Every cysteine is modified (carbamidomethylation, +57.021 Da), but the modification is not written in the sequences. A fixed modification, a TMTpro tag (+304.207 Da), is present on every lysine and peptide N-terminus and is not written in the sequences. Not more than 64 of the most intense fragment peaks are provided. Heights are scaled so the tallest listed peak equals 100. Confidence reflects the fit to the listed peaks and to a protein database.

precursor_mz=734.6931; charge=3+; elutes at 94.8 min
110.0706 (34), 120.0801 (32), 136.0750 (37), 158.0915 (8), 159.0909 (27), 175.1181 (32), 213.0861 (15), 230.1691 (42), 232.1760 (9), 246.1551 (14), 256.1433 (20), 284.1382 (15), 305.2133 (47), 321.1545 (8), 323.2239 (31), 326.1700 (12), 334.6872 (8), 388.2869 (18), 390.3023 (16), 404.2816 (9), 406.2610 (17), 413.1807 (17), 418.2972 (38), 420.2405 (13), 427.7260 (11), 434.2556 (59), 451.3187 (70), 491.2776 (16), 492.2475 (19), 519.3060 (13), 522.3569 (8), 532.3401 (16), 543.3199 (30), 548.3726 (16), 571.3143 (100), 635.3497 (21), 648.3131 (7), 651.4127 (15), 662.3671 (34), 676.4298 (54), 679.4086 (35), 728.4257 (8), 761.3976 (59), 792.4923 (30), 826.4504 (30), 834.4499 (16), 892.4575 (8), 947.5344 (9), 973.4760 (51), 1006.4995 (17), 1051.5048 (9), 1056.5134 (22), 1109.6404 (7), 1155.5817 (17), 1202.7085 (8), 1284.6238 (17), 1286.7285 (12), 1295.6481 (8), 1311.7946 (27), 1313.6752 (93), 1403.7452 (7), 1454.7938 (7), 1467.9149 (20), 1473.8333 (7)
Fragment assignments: 175.1181 -> y1, 648.3131 -> y4, 761.3976 -> y5, 973.4760 -> y7, 434.2556 -> b1, 571.3143 -> b2, 334.6872 -> b3^2+, 427.7260 -> b4^2+, 492.2475 -> b5^2+, 158.0915 -> y1-NH3, 321.1545 -> y2-NH3, 1056.5134 -> y8-CH4SO, 1155.5817 -> y9-CH4SO, 1284.6238 -> y10-CH4SO, 406.2610 -> a1, 543.3199 -> a2, 326.1700 -> internal-PDL, 413.1807 -> internal-PWE, 110.0706 -> imm(H), 120.0801 -> imm(F), 136.0750 -> imm(Y), 159.0909 -> imm(W), 305.2133 -> cleaved tag
Top hit: EHPWEVM(+15.99)PDLYFYR
Confidence in the match: almost certain
Mods: oxidation on M7; Molecular formula: C98[13C]7H145N21[15N]2O27S; Calculated mass: 2201.0577 Da; Error: -0.1 ppm; Backbone bonds with an ion: 9 of 13; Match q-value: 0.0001; Source protein: Small ribosomal subunit protein uS2 (Rpsa, P14206); Protein positions: 192-205; Taxon: Mus musculus; Measured neutral mass: 2201.057 Da; Order taken from the database: V6-M7, P8-D9, Y11-Y13

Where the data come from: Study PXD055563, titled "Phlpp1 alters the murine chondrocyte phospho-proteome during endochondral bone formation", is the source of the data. The analysed material came from Mus musculus. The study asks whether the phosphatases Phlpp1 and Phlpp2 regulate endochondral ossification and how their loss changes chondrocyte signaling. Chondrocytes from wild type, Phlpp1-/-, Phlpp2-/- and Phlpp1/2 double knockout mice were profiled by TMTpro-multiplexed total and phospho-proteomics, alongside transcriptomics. Experimental condition: material: chondrocytes; extract: total protein (unenriched); fraction: 12. Proteins were subjected to digestion with trypsin. For these measurements the instrument was Orbitrap Fusion Lumos.